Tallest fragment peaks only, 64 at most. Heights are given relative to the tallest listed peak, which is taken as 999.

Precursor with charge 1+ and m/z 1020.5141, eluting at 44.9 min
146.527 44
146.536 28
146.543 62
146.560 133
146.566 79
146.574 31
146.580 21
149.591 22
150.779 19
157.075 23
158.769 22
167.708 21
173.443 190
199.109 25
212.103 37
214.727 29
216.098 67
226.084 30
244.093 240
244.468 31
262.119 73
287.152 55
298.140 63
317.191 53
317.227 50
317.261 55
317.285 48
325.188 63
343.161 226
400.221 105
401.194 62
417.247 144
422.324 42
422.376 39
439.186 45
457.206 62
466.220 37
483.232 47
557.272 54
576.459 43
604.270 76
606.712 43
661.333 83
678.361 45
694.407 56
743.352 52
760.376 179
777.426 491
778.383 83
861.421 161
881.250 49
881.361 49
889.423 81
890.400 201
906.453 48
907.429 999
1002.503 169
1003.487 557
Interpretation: NEVNFREI
Reliability: 0.99
Mods: none
Calculated mass: 1019.5036 Da
Precursor mass error: +3.2 ppm
Matched intensity: 46%
Backbone bonds with an ion: 6 of 7
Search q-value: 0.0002
Taxon: Homo sapiens
Interpreted peaks: a2 (216.098), b2 (244.093), int NF (262.119), b3 (343.161), y3 (417.247), b4 (457.206), b5 (604.270), y5-NH3 (661.333), y5 (678.361), b6-NH3 (743.352), b6 (760.376), y6 (777.426), a7 (861.421), b7 (889.423), prec-H2O (1002.503), prec-NH3 (1003.487)

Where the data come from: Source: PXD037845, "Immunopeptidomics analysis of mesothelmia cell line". The sample was sourced from Homo sapiens. Protease treatment was omitted before the peptides were measured. These spectra were measured on Orbitrap Fusion.